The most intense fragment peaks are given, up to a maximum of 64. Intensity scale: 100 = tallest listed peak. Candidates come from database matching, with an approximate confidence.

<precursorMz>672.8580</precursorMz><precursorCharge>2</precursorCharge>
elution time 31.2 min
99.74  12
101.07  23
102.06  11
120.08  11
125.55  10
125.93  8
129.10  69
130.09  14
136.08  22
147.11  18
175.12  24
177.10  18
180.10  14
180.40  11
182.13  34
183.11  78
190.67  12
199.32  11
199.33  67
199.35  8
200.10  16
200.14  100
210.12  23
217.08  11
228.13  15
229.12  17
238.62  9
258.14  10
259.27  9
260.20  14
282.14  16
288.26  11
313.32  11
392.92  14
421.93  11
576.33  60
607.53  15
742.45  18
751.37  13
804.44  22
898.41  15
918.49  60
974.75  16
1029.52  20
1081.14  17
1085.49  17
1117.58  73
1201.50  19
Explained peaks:
a1	101.07
imm(E)	102.06
y1-H2O	129.10
y1-NH3	130.09
y1	147.11
internal-AQ	200.10
a2	200.14
b2-H2O	210.12
b2	228.13
internal-EV	229.12
y2	260.20
b3-NH3	282.14
y5	576.33
b7-H2O	751.37
y7	804.44
y8	918.49
y9-NH3	1029.52
y10	1117.58
Best match: QVAQNEVTNTIK - high
Precursor error: -2.3 ppm | Bonds covered: 6 of 11 | Source protein: Drebrin-like protein (A0A5K4F1H5) | Protein positions: 225-236

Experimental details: Organism(s): Schistosoma mansoni. Recorded for this sample: material: esophageal fragment of adult worm; time: adult, 45 days after mouse infection. The proteins had been digested by trypsin. For these measurements the instrument was Q Exactive HF.